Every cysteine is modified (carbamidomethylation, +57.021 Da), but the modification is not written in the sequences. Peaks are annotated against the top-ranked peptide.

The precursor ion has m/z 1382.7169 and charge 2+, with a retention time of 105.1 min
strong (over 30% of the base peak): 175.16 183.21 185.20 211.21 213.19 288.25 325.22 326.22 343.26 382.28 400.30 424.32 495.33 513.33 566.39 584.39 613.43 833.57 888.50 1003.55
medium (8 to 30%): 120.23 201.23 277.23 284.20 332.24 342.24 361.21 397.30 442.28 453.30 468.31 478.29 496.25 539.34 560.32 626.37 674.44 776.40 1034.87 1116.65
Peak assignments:
m/z 175.16: y1
m/z 361.21: y2
m/z 560.32: y4
m/z 674.44: y5
m/z 888.50: y7
m/z 1003.55: y8
m/z 1116.65: y9
m/z 1034.87: y19²⁺
m/z 343.26: b4
m/z 513.33: b6
m/z 626.37: b7
m/z 325.22: b4-H2O
m/z 495.33: b6-H2O
m/z 776.40: b9-H2O
m/z 496.25: b6-H2O isotope
Leading candidate: AAISLGLAPDLTGPNAADLDTLNAQWR
Estimated confidence: highly likely, 90%
Modifications: none
Elemental formula: C121H194N34O40
Calculated mass: 2763.4192 Da
Error: +0.0 ppm
Cleavages seen: 11 of 26
Protein match: 2-succinyl-5-enolpyruvyl-6-hydroxy-3-cyclohexene-1-carboxylate synthase (menD, A0QRG5)
Residues: 132-158
Measured neutral mass: 2763.419 Da

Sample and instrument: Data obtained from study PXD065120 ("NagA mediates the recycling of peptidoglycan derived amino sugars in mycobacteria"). Taxonomy: Mycolicibacterium smegmatis. Cells grown in 7H9 to OD600 0.8, lysed by lysozyme, bead-beating and sonication; proteins run briefly on SDS-PAGE, in-gel trypsin digestion; nanoLC on Orbitrap Fusion, HCD, label-free. Sample conditions: material: whole cells; medium: Middlebrook 7H9; time: mid-exponential phase (OD600 0.8); genotype: wild type. The digest was prepared with trypsin. MS instrument: Orbitrap Fusion. Low-resolution MS/MS; allow 0.5 m/z on fragment masses.